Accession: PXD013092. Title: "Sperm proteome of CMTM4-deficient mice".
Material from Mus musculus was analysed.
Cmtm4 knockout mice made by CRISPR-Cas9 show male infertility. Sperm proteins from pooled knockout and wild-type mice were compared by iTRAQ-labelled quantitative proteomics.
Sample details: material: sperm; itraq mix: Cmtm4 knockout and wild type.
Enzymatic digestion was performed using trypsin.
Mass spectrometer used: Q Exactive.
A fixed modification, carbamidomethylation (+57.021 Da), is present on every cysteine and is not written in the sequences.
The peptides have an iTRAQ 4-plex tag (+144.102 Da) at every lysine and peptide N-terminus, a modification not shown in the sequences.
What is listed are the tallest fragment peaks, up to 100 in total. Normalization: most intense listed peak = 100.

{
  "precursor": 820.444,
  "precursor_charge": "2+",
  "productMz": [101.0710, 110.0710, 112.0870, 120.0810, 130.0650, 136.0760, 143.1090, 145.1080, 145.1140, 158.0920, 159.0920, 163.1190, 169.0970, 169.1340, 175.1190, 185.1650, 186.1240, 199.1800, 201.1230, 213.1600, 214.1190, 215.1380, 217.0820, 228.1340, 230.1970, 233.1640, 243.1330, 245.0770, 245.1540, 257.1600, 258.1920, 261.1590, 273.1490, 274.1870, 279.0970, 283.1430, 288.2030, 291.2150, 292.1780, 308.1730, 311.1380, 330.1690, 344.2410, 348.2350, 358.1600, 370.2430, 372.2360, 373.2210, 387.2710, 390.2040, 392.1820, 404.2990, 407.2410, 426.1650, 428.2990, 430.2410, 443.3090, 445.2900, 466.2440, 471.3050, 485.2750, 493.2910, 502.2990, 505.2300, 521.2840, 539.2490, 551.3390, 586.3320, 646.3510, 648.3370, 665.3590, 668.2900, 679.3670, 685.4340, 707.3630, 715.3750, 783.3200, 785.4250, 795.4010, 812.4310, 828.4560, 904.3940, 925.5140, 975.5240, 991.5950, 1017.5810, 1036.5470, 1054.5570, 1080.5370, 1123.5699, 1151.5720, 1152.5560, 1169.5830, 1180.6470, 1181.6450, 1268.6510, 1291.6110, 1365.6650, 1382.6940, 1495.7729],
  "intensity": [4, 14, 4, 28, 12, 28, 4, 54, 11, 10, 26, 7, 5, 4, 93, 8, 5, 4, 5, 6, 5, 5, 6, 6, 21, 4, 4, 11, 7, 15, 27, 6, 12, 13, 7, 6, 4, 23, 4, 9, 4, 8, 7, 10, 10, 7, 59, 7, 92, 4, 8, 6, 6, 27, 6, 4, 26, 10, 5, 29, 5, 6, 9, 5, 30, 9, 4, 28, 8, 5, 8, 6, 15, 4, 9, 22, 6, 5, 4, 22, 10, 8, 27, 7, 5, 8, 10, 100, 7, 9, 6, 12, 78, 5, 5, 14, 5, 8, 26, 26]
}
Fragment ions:
* 1054.5570 = y8
* 175.1190 = y1
* 387.2710 = y3
* 1169.5830 = y9
* 372.2360 = b2
* 145.1080 = whole tag
* 471.3050 = b3
* 120.0810 = Imm-F
* 136.0760 = Imm-Y
* 586.3320 = b4
* 426.1650 = internal-FYD
* 258.1920 = b1
* 925.5140 = y7
* 1382.6940 = y11
* 443.3090 = a3
* 812.4310 = y6
* 715.3750 = b5
* 230.1970 = a1
* 257.1600 = y2-NH3
* 1268.6510 = y10
* 274.1870 = y2
* 1152.5560 = y9-NH3
* 245.0770 = internal-N[Deamidated]E
* 828.4560 = b6
* 1036.5470 = y8-H2O
* 158.0920 = y1-NH3
* 358.1600 = internal-N[Deamidated]EI
* 539.2490 = internal-IFYD
* 502.2990 = y4
* 1365.6650 = y11-NH3
* 392.1820 = internal-YDL
* 665.3590 = y5
* 185.1650 = internal-LV-CO
* 279.0970 = internal-YD
* 370.2430 = y3-NH3
* 344.2410 = a2
* 975.5240 = b7
* 217.0820 = internal-N[Deamidated]E-CO
* 283.1430 = internal-FY-CO
* 213.1600 = internal-LV
* 1151.5720 = y9-H2O
* 261.1590 = internal-IF
* 648.3370 = y5-NH3
* 485.2750 = y4-NH3
* 215.1380 = internal-EI-CO
* 186.1240 = internal-NV-CO
* 214.1190 = internal-NV
* 505.2300 = internal-N[Deamidated]EIF
* 112.0870 = Imm-R-NH3
* 243.1330 = internal-EI
* 233.1640 = internal-IF-CO
* 795.4010 = y6-NH3
* 311.1380 = internal-FY
* 390.2040 = internal-EIF
Interpretation: INVN[Deamidated]EIFYDLVR
Confidence in the match: confident
Modifications: deamidation on N4; Calculated monoisotopic mass: 1638.8739 Da; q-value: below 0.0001; Neutral mass: 1638.873 Da